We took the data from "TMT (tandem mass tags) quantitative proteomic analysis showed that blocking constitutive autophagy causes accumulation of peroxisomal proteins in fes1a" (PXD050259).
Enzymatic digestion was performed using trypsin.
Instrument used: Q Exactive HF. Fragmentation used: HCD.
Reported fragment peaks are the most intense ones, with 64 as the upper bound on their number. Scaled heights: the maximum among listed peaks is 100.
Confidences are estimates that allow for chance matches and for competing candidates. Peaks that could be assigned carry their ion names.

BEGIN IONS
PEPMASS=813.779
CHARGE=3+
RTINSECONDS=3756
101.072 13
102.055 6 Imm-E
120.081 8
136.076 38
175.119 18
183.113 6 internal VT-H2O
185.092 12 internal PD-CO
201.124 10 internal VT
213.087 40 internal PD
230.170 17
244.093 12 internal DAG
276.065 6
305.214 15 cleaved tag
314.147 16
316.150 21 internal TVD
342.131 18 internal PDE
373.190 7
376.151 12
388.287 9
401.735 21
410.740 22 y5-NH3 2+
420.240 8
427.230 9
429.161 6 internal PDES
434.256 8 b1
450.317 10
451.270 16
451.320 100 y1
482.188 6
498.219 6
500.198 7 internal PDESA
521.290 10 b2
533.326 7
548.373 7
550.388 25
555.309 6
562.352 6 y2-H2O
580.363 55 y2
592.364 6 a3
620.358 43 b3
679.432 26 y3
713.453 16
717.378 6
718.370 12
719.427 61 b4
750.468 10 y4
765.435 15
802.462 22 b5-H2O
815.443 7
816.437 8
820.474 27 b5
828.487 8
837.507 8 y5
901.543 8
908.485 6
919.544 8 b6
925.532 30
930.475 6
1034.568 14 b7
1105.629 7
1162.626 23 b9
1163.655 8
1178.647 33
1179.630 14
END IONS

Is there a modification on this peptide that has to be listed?
Yes, the following: a TMTpro tag on the N-terminus and a TMTpro tag on K18.

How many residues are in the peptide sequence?
18 residues in total.

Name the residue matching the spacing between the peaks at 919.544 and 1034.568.
The gap comes to 115.024. The residue that fits is aspartate (D), residue mass 115.027.

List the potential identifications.
[+304.2071]-ESVVTVDAGVPDESAVEK[+304.2071]
Probability: 99%
Other possibilities: n/a

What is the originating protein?
Uncharacterized protein At2g22400 (At2g22400, Q9SJZ4), residues 537 to 554 (shared; other genes: 4).

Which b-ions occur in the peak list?
b1, b2, b3, b4, b5, b6, b7 and b9.